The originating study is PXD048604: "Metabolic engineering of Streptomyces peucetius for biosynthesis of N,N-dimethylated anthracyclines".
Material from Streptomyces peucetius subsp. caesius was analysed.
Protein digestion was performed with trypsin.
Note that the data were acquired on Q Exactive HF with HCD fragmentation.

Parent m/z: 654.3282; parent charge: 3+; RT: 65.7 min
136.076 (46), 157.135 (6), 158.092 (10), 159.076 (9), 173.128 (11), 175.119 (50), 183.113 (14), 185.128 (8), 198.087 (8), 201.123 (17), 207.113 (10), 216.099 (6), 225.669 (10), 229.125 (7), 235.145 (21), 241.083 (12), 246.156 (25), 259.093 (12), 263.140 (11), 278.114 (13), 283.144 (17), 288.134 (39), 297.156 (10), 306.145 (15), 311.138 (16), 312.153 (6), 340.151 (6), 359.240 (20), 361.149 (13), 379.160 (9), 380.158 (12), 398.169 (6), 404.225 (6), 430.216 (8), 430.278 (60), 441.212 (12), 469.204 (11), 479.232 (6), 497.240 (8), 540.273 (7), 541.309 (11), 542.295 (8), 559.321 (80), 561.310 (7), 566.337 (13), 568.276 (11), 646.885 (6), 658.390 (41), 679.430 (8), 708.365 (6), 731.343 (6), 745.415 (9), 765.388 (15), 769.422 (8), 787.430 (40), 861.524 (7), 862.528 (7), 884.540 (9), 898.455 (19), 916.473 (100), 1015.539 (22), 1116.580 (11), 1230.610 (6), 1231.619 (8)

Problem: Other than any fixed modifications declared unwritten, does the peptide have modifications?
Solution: No modifications to list.

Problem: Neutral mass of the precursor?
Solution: The expression (m/z − 1.00728) × 3 evaluates to 1959.963 Da.

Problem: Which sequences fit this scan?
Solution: ASFYVYNTVEEVEALAR
Estimated probability: 99%

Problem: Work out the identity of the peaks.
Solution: 136.08 -> imm(Y) | 157.14 -> AL-28 internal | 158.09 -> y1-17 | 159.08 -> b2 | 173.13 -> TV-28 internal | 175.12 -> y1 | 183.11 -> TV-18 internal | 185.13 -> AL internal | 198.09 -> NT-18 internal | 201.12 -> TV internal | 216.10 -> NT internal | 235.15 -> YV-28 internal | 241.08 -> EE-18 internal | 246.16 -> y2 | 259.09 -> EE internal | 263.14 -> YV internal | 278.11 -> YN internal | 283.14 -> FY-28 internal | 288.13 -> b3-18 | 306.15 -> b3 | 311.14 -> FY internal | 359.24 -> y3 | 361.15 -> YNT-18 internal | 379.16 -> YNT internal | 380.16 -> SFY-18 internal | 398.17 -> SFY internal | 430.28 -> y4 | 441.21 -> a4 | 469.20 -> b4 | 497.24 -> SFYV internal | 541.31 -> y5-18 | 542.30 -> y5-17 | 559.32 -> y5 | 568.28 -> b5 | 658.39 -> y6 | 731.34 -> b6 | 769.42 -> y7-18 | 787.43 -> y7 | 898.46 -> y8-18 | 916.47 -> y8 | 1015.54 -> y9 | 1116.58 -> y10

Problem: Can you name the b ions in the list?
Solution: b2, b3, b4, b5 and b6.

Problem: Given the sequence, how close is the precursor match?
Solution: From the calculated m/z, 654.3265, an error of +2.5 ppm follows.

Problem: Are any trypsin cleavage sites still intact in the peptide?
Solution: It has none.